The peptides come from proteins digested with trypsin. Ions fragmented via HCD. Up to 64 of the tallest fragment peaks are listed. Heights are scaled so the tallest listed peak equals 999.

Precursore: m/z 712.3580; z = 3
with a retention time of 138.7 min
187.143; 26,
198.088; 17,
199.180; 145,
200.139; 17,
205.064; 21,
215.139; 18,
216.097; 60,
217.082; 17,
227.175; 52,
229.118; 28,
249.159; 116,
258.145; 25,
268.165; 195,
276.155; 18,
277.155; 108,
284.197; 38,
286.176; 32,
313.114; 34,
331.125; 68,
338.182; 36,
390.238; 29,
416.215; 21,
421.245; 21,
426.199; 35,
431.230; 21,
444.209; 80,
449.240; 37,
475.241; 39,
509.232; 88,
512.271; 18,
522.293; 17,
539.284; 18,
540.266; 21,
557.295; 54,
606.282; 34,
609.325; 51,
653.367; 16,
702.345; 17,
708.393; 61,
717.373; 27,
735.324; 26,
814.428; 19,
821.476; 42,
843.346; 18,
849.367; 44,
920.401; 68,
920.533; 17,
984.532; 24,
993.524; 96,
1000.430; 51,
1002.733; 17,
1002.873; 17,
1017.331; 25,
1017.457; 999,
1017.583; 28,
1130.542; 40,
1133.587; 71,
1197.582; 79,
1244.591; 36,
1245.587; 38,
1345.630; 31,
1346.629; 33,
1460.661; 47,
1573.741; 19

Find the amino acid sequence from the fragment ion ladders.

The precursor ion (m/z 712.3580, charge 3+) has a neutral mass of 2134.052 Da.

y series, read from the C-terminus, beginning at water plus a proton (19.018):
y2 338.182: +319.164 = a gap consistent with R + Y
y3 475.241: +137.059 = H
y4 606.282: +131.041 = M
y5 735.324: +129.042 = E
y6 849.367: +114.043 = N
y7 920.401: +71.034 = A
y8 1017.457: +97.056 = P
y9 1130.542: +113.085 = L/I
y10 1244.591: +114.049 = N
y11 1345.630: +101.039 = T
y12 1460.661: +115.031 = D
y13 1573.741: +113.080 = L/I
MH+ - last y ion: 561.32 = an open gap

Take a proton (1.007) as the start and read the b series from the N-terminus:
b ion 286.176: +285.169 = an open gap
b ion 449.240: +163.064 = Y

The complement of y 1573.741 lies 113.09 from b 449.240: L/I

Together the steps give <gap 285.169>YLLDTNLPANEMH<gap 319.164>, with each open stretch written as its mass. Leu and Ile weigh the same, so both are written L.

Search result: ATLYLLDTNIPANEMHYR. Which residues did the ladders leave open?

Gap 285.169 -> ATL (285.169)
Gap 319.164 -> YR (319.164)
Peptide mass: 2134.052 Da (calculated).

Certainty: very strong, 99%
Interpreted peaks: 338.18 (y2), 475.24 (y3), 606.28 (y4), 735.32 (y5), 849.37 (y6), 920.40 (y7), 1017.46 (y8), 509.23 (y8++), 1130.54 (y9), 1244.59 (y10), 1345.63 (y11), 1460.66 (y12), 1573.74 (y13), 286.18 (b3), 449.24 (b4), 1000.43 (y8-NH3), 268.17 (b3-H2O), 431.23 (b4-H2O), 421.25 (a4), 187.14 (internal-TL-CO), 198.09 (internal-TN-H2O), 215.14 (internal-TL), 216.10 (internal-TN), 217.08 (internal-DT), 229.12 (internal-LD), 249.16 (internal-LY-CO), 277.16 (internal-LY), 313.11 (internal-DTN-H2O), 331.13 (internal-DTN), 390.24 (internal-LYL), 444.21 (internal-LDTN), 1245.59 (y10 13C), 1346.63 (y11 13C)
Likely interfering peptide: ILGM[+15.9949]GDIVSFVEK [z=2] - 227.18 (b2), 276.16 (y2), 284.20 (b3), 522.29 (y4), 609.33 (y5), 708.39 (y6), 821.48 (y7), 993.52 (y9), 1197.58 (y11)